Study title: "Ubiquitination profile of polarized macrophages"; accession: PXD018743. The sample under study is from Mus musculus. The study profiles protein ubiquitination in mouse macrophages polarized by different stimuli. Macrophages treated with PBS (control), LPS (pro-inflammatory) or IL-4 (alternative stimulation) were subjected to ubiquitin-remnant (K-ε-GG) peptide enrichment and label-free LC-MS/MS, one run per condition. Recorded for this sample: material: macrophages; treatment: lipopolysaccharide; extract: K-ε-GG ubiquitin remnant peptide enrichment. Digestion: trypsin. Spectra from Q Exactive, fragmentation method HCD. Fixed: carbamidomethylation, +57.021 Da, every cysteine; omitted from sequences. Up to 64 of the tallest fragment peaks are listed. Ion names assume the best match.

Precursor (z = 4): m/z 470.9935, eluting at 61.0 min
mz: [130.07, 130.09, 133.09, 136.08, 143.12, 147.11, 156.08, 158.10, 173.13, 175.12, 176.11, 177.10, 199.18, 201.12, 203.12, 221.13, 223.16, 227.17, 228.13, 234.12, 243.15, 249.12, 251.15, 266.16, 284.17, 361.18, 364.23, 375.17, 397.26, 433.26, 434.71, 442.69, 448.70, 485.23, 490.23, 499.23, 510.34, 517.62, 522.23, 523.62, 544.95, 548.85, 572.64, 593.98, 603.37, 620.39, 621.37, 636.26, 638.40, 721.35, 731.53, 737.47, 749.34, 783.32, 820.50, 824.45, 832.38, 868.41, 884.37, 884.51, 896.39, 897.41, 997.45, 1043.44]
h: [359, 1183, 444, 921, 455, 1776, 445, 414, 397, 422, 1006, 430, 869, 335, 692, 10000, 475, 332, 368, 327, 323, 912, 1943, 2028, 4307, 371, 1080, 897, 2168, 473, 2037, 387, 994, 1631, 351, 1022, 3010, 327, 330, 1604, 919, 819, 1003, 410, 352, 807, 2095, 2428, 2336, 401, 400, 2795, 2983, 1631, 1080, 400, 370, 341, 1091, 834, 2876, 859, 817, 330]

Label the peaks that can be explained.
221.13 (a2+) | 284.17 (y2+) | 510.34 (y4+) | 737.47 (y6+) | 638.40 (y5+) | 397.26 (y3+) | 621.37 (y5-NH3+) | 266.16 (y2-H2O+) | 251.15 (int LH) | 147.11 (y1+) | 130.09 (y1-NH3+) | 884.37 (b7+) | 820.50 (y7-CH4SO+) | 364.23 (int LLH) | 499.23 (b8++) | 544.95 (y13+++) | 249.12 (b2+) | 199.18 (int LL-CO) | 884.51 (y7+) | 997.45 (b8+) | 223.16 (int LH-CO) | 593.98 (y14+++) | 442.69 (b7++) | 228.13 (int VQ) | 490.23 (b8-H2O++) | 227.17 (int LL)

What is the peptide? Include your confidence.
TFDRFCGLM[Oxidation]VQLLHK
Estimated confidence: secure

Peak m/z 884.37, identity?
Peak m/z 884.37 -> b7+: the first 7 residues (TFDRFCG), charge 1+.

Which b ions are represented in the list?
b2, b7 and b8.